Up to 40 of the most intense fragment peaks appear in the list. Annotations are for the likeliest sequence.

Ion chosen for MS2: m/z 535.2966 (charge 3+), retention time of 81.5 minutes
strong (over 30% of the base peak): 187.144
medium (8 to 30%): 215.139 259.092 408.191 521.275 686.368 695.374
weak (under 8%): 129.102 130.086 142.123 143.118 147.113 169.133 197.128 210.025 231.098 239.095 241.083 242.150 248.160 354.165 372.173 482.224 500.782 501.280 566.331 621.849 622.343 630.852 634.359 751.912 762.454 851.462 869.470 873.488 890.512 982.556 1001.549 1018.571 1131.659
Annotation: {"147.11": "y1 +K", "248.16": "y2 +T", "408.19": "y3 +C(cam)", "521.28": "y4 +L", "634.36": "y5 +I", "762.45": "y6 +K", "890.51": "y7 +Q", "1018.57": "y8 +Q", "1131.66": "y9 +L", "566.33": "y9^2", "630.85": "y10^2 +E", "695.37": "y11^2 +E", "751.91": "y12^2 +I", "215.14": "b2 +TI", "129.10": "y1-H2O", "130.09": "y1-NH3", "873.49": "y7-NH3", "1001.55": "y8-NH3", "500.78": "y8-H2O^2", "501.28": "y8-NH3^2", "621.85": "y10-H2O^2", "622.34": "y10-NH3^2", "686.37": "y11-H2O^2", "197.13": "b2-H2O", "187.14": "a2", "231.10": "internal EE-CO", "241.08": "internal EE-H2O", "242.15": "internal LQ", "259.09": "internal EE", "354.17": "internal IEE-H2O", "372.17": "internal IEE"}
ID: TIEELQQKILC(cam)TK (near certain)
Formula: C69H122N18O23S
Precursor error: +1.8 ppm
Bond coverage: 12 of 12
Stretches of unproven order: none

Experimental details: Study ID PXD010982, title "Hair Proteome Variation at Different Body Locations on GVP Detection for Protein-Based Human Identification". This sample is of Homo sapiens origin. Conditions of this sample: material: hair. Digestion: trypsin. Mass spectrometer Q Exactive, fragmentation HCD.